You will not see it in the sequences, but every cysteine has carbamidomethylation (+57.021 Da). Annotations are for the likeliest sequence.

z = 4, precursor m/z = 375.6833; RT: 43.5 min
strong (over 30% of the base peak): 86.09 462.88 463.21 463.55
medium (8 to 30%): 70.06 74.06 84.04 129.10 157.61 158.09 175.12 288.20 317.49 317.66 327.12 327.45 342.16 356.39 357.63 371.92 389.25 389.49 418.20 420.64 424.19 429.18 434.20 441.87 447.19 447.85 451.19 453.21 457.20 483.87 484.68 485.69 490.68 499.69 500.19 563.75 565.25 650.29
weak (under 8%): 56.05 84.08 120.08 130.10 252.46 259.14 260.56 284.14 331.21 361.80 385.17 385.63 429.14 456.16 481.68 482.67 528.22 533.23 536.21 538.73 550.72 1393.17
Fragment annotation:
y1 175.12
y2 288.20
y3 389.25
y11^2 650.29
immonium E-18 84.04
immonium L/I 86.09
Candidates:
#1 LSEQEGTQSLTLR, carrying a potassium ion in place of a proton (+37.956 Da) at an undetermined site, 35%
Observed mass: 1498.704 Da

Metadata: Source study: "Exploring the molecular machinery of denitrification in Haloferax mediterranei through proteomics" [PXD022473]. The sample originates from Haloferax mediterranei ATCC 33500. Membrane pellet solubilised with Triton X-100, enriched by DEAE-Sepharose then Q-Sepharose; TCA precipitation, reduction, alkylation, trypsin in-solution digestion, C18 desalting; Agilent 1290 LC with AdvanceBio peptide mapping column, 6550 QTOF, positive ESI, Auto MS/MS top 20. Recorded for this sample: strain: R-4 (ATCC 33500); material: membrane fraction (detergent micelles); genotype: wild type; treatment: anaerobic with 50 mM nitrate (denitrifying); time: 6 days anaerobic incubation; medium: 20% salt water with 0.5% yeast extract; extract: Triton X-100 solubilised membrane proteins; method: reversed-phase peptide LC, positive ESI QTOF, Auto MS/MS. The peptides result from digestion with trypsin. Peptide fragmentation: CID.